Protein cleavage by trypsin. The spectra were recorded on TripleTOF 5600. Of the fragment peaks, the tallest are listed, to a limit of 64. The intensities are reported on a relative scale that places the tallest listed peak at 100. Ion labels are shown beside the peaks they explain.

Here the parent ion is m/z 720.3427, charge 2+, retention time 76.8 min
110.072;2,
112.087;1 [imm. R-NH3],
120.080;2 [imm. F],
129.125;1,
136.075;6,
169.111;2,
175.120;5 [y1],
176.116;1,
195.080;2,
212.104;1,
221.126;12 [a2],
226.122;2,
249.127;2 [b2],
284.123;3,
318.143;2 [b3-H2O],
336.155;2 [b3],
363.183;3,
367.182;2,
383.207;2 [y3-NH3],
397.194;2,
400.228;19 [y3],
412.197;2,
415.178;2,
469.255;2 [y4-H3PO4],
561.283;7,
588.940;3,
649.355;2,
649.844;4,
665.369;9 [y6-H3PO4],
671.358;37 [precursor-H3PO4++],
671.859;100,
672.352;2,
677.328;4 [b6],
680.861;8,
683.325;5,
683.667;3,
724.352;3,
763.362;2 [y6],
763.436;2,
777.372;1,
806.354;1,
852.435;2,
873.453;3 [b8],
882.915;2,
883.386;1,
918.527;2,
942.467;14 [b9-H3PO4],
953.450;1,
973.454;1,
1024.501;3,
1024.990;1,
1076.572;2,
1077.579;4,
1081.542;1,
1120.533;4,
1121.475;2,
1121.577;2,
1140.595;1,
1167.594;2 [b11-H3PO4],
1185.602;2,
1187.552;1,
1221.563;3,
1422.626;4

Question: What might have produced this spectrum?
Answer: TFSANRPVS[Phospho]PQR (confident)

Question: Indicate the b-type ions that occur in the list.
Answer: b2, b3, b6 and b8.

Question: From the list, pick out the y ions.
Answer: y1, y3 and y6.